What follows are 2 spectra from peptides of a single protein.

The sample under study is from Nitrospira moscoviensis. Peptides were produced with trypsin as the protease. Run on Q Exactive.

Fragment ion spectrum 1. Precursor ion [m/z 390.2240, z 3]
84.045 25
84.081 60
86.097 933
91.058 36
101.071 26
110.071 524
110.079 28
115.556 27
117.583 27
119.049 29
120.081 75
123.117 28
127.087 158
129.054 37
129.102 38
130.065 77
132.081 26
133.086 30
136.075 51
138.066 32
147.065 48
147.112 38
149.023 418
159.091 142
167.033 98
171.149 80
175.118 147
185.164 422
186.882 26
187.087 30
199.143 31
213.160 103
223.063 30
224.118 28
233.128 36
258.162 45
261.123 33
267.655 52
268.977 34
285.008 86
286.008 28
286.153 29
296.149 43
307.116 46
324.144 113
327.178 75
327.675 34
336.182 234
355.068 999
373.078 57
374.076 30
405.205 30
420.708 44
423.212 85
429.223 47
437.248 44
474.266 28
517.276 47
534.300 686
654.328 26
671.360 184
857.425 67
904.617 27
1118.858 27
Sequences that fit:
#1 LVVWHPYVR, 99%
Assignments: 175.118 (y1) | 437.248 (y3) | 534.300 (y4) | 267.655 (y4++) | 671.360 (y5) | 336.182 (y5++) | 429.223 (y6++) | 213.160 (b2) | 517.276 (y4-NH3) | 654.328 (y5-NH3) | 420.708 (y6-NH3++) | 185.164 (a2) | 171.149 (internal VV-CO) | 199.143 (internal VV) | 233.128 (internal PY-CO) | 261.123 (internal PY) | 286.153 (internal VW) | 296.149 (internal WH-CO) | 324.144 (internal WH) | 423.212 (internal VWH) | 86.097 (imm L/I) | 110.071 (imm H) | 136.075 (imm Y) | 159.091 (imm W)

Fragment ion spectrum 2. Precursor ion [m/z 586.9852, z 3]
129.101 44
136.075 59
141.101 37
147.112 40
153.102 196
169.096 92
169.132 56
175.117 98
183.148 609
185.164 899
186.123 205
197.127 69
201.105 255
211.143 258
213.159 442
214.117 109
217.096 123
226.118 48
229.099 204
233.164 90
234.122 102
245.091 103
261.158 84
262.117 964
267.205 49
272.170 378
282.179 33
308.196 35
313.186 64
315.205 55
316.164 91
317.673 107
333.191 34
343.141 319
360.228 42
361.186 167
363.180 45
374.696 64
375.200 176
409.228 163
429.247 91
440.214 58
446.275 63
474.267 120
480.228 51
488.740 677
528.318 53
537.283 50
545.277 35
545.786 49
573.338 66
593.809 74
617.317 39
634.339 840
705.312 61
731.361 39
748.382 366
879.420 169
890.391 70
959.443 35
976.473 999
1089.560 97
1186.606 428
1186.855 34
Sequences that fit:
#1 VLFNVPLPMNPQHPR, 99%
Assignments: 175.117 (y1) | 272.170 (y2) | 409.228 (y3) | 537.283 (y4) | 634.339 (y5) | 317.673 (y5++) | 748.382 (y6) | 374.696 (y6++) | 879.420 (y7) | 440.214 (y7++) | 976.473 (y8) | 488.740 (y8++) | 1089.560 (y9) | 545.277 (y9++) | 1186.606 (y10) | 593.809 (y10++) | 213.159 (b2) | 360.228 (b3) | 474.267 (b4) | 573.338 (b5) | 617.317 (y5-NH3) | 731.361 (y6-NH3) | 959.443 (y8-NH3) | 480.228 (y8-NH3++) | 185.164 (a2) | 446.275 (a4) | 169.132 (internal VP-CO) | 183.148 (internal PL-CO) | 186.123 (internal NV-CO) | 197.127 (internal VP) | 201.105 (internal PM-CO) | 211.143 (internal PL) | 214.117 (internal NV) | 226.118 (internal PQ) | 229.099 (internal PM) | 233.164 (internal LF-CO) | 234.122 (internal FN-CO) | 261.158 (internal LF) | 262.117 (internal FN) | 308.196 (internal PLP) | 343.141 (internal PMN) | 361.186 (internal FNV) | 375.200 (internal LFN) | 705.312 (internal PMNPQH)

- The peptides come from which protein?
  Uncharacterized protein (NITMOv2_3986, A0A0K2GHD6).

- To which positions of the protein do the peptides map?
  VLFNVPLPMNPQHPR (151-165), LVVWHPYVR (241-249).

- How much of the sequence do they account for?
  They cover 24 of 309 residues (8%).